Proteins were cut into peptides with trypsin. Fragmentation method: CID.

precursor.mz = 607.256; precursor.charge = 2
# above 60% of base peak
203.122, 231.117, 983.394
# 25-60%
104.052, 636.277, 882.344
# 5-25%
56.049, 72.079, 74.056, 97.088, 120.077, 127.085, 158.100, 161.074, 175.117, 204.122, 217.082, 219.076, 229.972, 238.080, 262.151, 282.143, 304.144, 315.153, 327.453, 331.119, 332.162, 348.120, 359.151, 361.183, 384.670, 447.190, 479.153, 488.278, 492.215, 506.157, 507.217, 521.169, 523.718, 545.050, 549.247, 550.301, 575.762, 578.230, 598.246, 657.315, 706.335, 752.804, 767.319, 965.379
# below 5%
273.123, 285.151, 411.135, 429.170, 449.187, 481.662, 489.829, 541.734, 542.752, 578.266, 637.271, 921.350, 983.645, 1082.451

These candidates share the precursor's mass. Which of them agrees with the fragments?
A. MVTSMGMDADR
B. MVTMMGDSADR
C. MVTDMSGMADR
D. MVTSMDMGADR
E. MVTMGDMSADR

Which one? C, MVTDMSGMADR. b and y ions that find a matching peak: 8 for A, 8 for B, 14 for C, 9 for D and 8 for E.

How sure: 0.99
Ions assigned:
72.079  imm(V)
104.052  imm(M)
175.117  y1
203.122  a2
217.082  internal TD
231.117  b2
273.123  y2-NH3
332.162  b3
348.120  internal TDM
361.183  y3
447.190  b4
492.215  y4
541.734  y10²⁺
549.247  y5
578.230  b5
598.246  prec-H2O²⁺
636.277  y6
767.319  y7
882.344  y8
965.379  y9-H2O
983.394  y9
1082.451  y10